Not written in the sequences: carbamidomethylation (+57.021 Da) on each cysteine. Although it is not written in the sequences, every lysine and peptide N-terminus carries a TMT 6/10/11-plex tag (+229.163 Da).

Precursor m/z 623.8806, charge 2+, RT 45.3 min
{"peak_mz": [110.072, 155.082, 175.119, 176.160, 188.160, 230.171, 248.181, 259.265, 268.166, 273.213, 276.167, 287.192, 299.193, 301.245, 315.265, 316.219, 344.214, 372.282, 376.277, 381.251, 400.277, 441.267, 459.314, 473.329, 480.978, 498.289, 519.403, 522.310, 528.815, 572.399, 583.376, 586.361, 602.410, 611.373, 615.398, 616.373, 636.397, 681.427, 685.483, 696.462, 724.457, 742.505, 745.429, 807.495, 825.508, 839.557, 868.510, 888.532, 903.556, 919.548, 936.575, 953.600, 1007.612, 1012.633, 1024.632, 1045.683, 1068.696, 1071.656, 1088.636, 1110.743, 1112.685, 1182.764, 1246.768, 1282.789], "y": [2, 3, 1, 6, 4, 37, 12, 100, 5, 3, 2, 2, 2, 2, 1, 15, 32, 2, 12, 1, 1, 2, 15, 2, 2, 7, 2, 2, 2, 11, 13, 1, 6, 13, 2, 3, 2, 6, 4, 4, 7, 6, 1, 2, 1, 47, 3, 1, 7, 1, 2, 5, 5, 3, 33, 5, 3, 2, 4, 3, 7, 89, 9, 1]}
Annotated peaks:
839.56: y(6)-CH4SO
230.17: tag ion
344.21: b(1)
316.22: a(1)
459.31: y(2)-CH4SO
611.37: b(4)
583.38: a(4)
376.28: y(1)
572.40: y(3)-CH4SO
1246.77: prec
724.46: b(5)
903.56: y(6)
498.29: b(3)
742.51: y(5)-CH4SO
685.48: y(4)-CH4SO
696.46: a(5)
807.50: b(6)-CH4SO
441.27: b(2)
636.40: y(3)
Likeliest peptide: NPGLLM(+15.99)K, 99%
Chemical formula: C50[13C]8H101N11[15N]2O14S | Calculated mass: 1245.7521 Da | Precursor mass error: -4.3 ppm | Share of listed intensity explained: 42% | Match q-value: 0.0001 | Protein's organism: Bacillus subtilis | Residues the ladder does not order: none

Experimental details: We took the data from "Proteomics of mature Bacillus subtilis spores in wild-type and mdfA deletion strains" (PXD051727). The sample comes from Bacillus subtilis PY79. Sample details: strain: PY79; material: mature spores; extract: high pH reversed-phase peptide fraction; fraction: 6. Digestion protease: trypsin. Spectrometer: Orbitrap Fusion.